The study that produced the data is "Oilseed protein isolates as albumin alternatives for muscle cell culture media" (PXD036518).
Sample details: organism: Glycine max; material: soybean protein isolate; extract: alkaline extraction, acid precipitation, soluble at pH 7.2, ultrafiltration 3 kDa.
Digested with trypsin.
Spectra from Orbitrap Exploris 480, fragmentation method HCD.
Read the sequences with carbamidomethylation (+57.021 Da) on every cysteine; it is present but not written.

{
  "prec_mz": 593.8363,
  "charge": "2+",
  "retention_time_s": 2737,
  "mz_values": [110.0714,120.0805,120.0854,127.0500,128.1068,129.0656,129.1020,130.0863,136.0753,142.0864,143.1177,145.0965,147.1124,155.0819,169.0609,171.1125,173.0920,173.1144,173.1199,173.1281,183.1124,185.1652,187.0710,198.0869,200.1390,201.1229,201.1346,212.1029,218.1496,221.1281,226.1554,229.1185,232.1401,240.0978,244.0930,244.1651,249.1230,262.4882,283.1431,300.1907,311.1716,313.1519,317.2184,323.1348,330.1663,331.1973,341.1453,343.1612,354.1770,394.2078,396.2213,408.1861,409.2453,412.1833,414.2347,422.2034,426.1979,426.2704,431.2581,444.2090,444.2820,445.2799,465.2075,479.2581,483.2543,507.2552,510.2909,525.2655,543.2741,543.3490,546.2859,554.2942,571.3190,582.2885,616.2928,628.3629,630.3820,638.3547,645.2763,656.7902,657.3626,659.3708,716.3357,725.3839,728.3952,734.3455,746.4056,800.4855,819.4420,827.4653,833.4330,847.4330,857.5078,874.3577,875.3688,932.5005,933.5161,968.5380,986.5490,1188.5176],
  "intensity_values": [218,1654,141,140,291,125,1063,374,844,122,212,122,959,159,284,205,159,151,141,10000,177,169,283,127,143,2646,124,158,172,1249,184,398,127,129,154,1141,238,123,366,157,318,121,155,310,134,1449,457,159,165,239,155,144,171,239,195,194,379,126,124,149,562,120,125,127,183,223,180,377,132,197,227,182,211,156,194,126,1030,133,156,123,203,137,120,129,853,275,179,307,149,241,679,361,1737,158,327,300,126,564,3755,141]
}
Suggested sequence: TVEGGLSVISPK
Confidence in the match: almost certain, 99%
Mods: none
Formula: C52H91N13O18
Precursor error: -2.1 ppm
Matched intensity: 62%
Backbone bonds with an ion: 10 of 11
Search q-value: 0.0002
Residues whose order the peaks leave open: T1-V2
Labelled peaks:
ion	m/z
y1	147.1124
y2	244.1651
y3	331.1973
y4	444.2820
y5	543.3490
y6	630.3820
y8	800.4855
y9	857.5078
y10	986.5490
b2	201.1229
b3	330.1663
b5	444.2090
y1-H2O	129.1020
y1-NH3	130.0863
y2-H2O	226.1554
y4-H2O	426.2704
y10-H2O	968.5380
b2-H2O	183.1124
b5-H2O	426.1979
b8-H2O	725.3839
a2	173.1281
internal-GL-CO	143.1177
internal-EG-H2O	169.0609
internal-GL	171.1125
internal-EG	187.0710
internal-VE	229.1185
internal-EGG	244.0930
internal-LSV	300.1907
internal-VEGG	343.1612